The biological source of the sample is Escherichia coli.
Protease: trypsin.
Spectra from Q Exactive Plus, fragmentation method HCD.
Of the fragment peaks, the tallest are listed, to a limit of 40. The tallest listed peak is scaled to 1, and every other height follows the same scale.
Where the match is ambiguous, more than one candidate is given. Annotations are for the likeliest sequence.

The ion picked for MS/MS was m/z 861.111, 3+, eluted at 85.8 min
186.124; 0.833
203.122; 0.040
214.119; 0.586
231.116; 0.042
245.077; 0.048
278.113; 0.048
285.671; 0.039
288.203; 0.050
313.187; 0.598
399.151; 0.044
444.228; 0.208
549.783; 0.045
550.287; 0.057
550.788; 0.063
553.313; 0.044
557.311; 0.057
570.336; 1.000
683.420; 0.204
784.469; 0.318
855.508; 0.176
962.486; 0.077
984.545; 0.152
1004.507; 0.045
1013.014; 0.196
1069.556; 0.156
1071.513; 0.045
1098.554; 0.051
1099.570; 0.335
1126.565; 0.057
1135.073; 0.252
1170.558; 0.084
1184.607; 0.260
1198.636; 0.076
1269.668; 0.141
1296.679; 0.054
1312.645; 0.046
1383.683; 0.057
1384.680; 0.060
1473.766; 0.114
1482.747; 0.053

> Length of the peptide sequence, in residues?
Residues: 24.

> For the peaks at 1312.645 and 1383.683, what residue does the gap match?
The spacing of 71.038 matches alanine (A), whose residue mass is 71.037.

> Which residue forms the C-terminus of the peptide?
That is arginine (R).

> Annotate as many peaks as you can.
288.203 y2 | 570.336 y5 | 285.671 y5++ | 683.420 y6 | 784.469 y7 | 855.508 y8 | 984.545 y9 | 1099.570 y10 | 550.287 y10++ | 1198.636 y11 | 1269.668 y12 | 1473.766 y14 | 962.486 y18++ | 1013.014 y19++ | 1069.556 y20++ | 1135.073 y21++ | 1184.607 y22++ | 214.119 b2 | 313.187 b3 | 444.228 b4 | 557.311 b5 | 1312.645 b12 | 1383.683 b13 | 1482.747 b14 | 553.313 y5-NH3 | 1004.507 y19-NH3++ | 1126.565 y21-NH3++ | 186.124 a2 | 203.122 int VM-CO | 231.116 int VM | 245.077 int DE | 550.788 y10++ isotope | 1384.680 b13 isotope

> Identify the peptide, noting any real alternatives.
NVVMITAQNHGFAVDEATLPANLR, 99%

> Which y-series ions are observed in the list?
y2, y5, y6, y7, y8, y9, y10, y11, y12, y14, y18, y19, y20, y21 and y22.